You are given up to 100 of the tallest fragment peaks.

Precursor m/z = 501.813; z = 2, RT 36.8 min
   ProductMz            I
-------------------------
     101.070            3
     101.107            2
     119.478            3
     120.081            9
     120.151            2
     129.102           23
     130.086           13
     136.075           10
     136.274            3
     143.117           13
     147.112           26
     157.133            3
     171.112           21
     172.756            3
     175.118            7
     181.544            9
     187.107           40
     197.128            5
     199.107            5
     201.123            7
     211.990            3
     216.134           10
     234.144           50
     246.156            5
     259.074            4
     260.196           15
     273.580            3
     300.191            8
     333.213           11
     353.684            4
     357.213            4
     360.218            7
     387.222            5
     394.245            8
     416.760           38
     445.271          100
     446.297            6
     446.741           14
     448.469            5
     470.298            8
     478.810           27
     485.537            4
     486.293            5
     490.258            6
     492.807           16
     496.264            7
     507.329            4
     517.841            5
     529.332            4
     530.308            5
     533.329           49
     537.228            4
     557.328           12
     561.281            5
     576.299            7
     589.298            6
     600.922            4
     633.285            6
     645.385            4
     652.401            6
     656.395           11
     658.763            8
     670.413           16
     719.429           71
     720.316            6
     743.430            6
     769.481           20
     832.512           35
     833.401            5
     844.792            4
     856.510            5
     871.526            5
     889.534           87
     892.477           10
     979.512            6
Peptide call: LGLK[Carboxymethyl]SLVSK (low); LGIK[Carboxymethyl]SLVSK (very low)
Peak identities (first sequence):
imm K: 101.107
y1-H2O: 129.102
y1-NH3: 130.086
a2: 143.117
y1: 147.112
b2: 171.112
int. VS: 187.107
int. SL: 201.123
y2-H2O: 216.134
y2: 234.144
int. LK[Carboxymethyl]: 300.191
y3: 333.213
int. GLK[Carboxymethyl]: 357.213
y6²⁺: 360.218
int. LK[Carboxymethyl]S: 387.222
y7²⁺: 416.760
y8²⁺: 445.271
y4: 446.297
b4: 470.298
int. K[Carboxymethyl]SLV: 486.293
p-H2O²⁺: 492.807
a5: 529.332
y5: 533.329
b5: 557.328
b6-H2O: 652.401
b6: 670.413
y6: 719.429
b7: 769.481
y7: 832.512
b8: 856.510
y8-H2O: 871.526
y8: 889.534

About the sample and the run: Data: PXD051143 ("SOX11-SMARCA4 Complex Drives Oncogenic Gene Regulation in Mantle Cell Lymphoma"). Sample: Homo sapiens. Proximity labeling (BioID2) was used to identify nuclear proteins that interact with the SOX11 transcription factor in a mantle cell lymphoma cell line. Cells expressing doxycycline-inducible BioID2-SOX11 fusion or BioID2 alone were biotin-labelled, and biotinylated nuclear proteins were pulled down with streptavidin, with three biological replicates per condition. Sample details: strain: JVM2; material: nuclear protein extract; genotype: BioID2-SOX11 fusion; treatment: doxycycline 0.1 ug/mL and biotin 50 uM; time: 24 h; extract: streptavidin pull-down of biotinylated proteins. The protease used was trypsin. These are HCD spectra acquired on Orbitrap Fusion Lumos.